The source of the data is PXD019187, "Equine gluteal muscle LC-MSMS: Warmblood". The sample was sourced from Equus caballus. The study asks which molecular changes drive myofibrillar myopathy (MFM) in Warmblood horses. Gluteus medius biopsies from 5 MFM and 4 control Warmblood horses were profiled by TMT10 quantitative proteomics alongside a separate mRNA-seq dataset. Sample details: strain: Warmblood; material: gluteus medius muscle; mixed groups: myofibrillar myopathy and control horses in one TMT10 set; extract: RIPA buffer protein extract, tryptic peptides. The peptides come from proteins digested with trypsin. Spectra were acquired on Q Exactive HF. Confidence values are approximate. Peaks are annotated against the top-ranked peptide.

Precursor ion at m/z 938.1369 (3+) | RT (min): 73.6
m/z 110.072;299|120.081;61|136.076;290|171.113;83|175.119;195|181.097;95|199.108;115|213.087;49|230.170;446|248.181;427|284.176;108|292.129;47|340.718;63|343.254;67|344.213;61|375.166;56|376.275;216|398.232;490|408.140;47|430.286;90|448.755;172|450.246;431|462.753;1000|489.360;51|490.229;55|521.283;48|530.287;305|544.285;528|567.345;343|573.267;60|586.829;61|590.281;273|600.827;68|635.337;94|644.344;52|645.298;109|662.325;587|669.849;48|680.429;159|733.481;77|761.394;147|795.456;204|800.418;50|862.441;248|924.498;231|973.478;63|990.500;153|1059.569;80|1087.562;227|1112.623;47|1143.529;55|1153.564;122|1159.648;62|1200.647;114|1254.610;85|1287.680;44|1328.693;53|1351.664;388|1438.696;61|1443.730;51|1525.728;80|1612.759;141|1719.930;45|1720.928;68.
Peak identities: [(110.072, "imm H"), (120.081, "imm F"), (136.076, "imm Y"), (171.113, "internal PT-CO"), (175.119, "y(1)"), (181.097, "internal PT-H2O"), (199.108, "internal PT"), (213.087, "internal PD"), (230.170, "tag ion"), (284.176, "b(3)++"), (292.129, "internal YQ"), (340.718, "b(4)++"), (343.254, "b(1)"), (398.232, "b(5)++"), (408.140, "internal DEY"), (430.286, "b(2)"), (450.246, "y(3)"), (462.753, "b(6)++"), (490.229, "internal PTYQ"), (544.285, "b(7)++"), (567.345, "b(3)"), (600.827, "b(8)++"), (635.337, "b(9)-H2O++"), (644.344, "b(9)++"), (645.298, "y(5)-NH3"), (662.325, "y(5)"), (680.429, "b(4)"), (761.394, "y(6)"), (795.456, "b(5)"), (862.441, "y(7)"), (924.498, "b(6)"), (973.478, "y(8)-NH3"), (990.500, "y(8)"), (1059.569, "a(7)"), (1087.562, "b(7)"), (1153.564, "y(9)"), (1200.647, "b(8)"), (1254.610, "y(10)"), (1287.680, "b(9)"), (1351.664, "y(11)"), (1438.696, "y(12)"), (1443.730, "b(11)-H2O"), (1525.728, "y(13)"), (1612.759, "y(14)")]
Possible sequences: {"(tmt)-LSHIDEYISSSPTYQTVPDFQR": "99%"}
Modified residues: a TMT 6/10/11-plex tag on the N-terminus | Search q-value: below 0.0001 | Protein's organism: Equus caballus